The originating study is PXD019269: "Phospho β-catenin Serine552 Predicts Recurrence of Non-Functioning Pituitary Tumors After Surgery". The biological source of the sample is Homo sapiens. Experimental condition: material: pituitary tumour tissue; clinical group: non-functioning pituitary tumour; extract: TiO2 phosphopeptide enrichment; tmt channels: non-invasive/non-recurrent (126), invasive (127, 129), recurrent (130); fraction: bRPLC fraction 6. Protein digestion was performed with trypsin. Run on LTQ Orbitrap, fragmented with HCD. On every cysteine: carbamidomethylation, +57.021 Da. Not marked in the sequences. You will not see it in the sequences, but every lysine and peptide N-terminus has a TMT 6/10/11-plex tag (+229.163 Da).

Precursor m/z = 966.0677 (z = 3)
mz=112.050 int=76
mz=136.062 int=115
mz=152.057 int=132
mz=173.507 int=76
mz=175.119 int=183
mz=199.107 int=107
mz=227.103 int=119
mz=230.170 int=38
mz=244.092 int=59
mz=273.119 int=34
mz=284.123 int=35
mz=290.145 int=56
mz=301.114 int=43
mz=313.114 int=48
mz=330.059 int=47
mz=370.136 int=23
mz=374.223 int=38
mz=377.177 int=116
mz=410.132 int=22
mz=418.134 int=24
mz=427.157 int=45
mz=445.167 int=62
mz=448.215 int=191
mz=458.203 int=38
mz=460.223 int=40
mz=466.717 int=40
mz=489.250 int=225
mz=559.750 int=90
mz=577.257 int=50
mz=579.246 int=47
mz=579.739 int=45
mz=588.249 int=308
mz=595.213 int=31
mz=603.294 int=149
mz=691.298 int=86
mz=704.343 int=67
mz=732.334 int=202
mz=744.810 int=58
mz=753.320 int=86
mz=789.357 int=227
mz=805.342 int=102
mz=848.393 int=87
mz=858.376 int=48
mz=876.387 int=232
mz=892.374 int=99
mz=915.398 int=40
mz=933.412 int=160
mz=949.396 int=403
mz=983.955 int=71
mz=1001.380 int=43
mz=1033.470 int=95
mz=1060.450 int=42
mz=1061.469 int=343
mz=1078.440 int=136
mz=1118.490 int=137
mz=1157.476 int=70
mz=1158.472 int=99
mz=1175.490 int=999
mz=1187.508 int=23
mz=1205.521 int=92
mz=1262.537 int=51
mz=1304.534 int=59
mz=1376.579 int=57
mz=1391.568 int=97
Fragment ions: 175.119 [y1], 290.145 [y2], 377.177 [y3], 448.215 [y4], 577.257 [y5], 691.298 [y6], 805.342 [y7], 892.374 [y8], 949.396 [y9], 1078.440 [y10], 1175.490 [y11], 588.249 [y11 2+], 1304.534 [y12], 1391.568 [y13], 374.223 [b2], 489.250 [b3], 603.294 [b4], 732.334 [b5], 789.357 [b6], 876.387 [b7], 933.412 [b8], 1061.469 [b9], 1118.490 [b10], 1205.521 [b11], 1262.537 [b12], 1376.579 [b13], 273.119 [y2-NH3], 1157.476 [y11-H2O], 1158.472 [y11-NH3], 579.246 [y11-H2O 2+], 579.739 [y11-NH3 2+], 858.376 [b7-H2O], 915.398 [b8-H2O], 1187.508 [b11-H2O], 704.343 [a5], 848.393 [a7], 1033.470 [a9], 199.107 [internal EP-CO], 227.103 [internal EP], 244.092 [internal NE], 284.123 [internal PEG], 301.114 [internal NEG], 445.167 [internal SNNE], 230.170 [cleaved tag]
Leading candidate: GSDNEGSGQGSGNESEPEGSNNEASDR
How sure: near certain
Error: -0.5 ppm | Explained intensity: 84% | Backbone bonds with an ion: 25 of 26 | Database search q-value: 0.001 | Protein match: RNA polymerase-associated protein CTR9 homolog (CTR9, Q6PD62) | Residues: 1137-1163 | Species: Homo sapiens | Observed mass: 2895.181 Da